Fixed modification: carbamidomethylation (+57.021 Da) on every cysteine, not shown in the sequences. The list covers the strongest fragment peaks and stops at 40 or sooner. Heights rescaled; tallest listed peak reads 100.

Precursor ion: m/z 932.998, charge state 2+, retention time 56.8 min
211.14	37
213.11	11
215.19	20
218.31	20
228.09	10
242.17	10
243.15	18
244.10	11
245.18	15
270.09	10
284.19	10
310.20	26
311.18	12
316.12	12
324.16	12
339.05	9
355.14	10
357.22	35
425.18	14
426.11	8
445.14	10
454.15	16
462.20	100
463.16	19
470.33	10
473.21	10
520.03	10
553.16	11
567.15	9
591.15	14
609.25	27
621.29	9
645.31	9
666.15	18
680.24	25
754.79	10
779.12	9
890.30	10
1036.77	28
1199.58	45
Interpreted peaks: y2 at 218.31 | b3 at 242.17 | b4-H2O at 339.05 | b4 at 357.22 | y4-NH3 at 445.14 | b5 at 454.15 | y4 at 462.20 | y4 13C at 463.16 | b6 at 567.15 | y5-H2O or y10-H2O 2+ at 591.15 | y5 at 609.25 | b7 at 666.15 | y6 at 680.24 | y13 2+ at 754.79 | y10 at 1199.58
Putative peptide: LAGDPIVYEQVAFPFAK, probability 99%
Elemental formula: C90H133N19O24
Bonds covered: 9 of 16
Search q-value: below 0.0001
Protein: Probable amino-acid-binding protein YxeM (yxeM, P54952)
Taxon: Bacillus subtilis

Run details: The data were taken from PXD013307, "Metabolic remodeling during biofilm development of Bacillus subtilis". Sample: Bacillus subtilis subsp. subtilis NCIB 3610 = ATCC 6051 = DSM 10. Conditions of this sample: strain: NCIB 3610; material: pellicle biofilm cells; time: 28 h. enzyme=trypsin. How were the ions fragmented? By HCD. Fragments were measured at unit resolution, so match them within 0.5 m/z.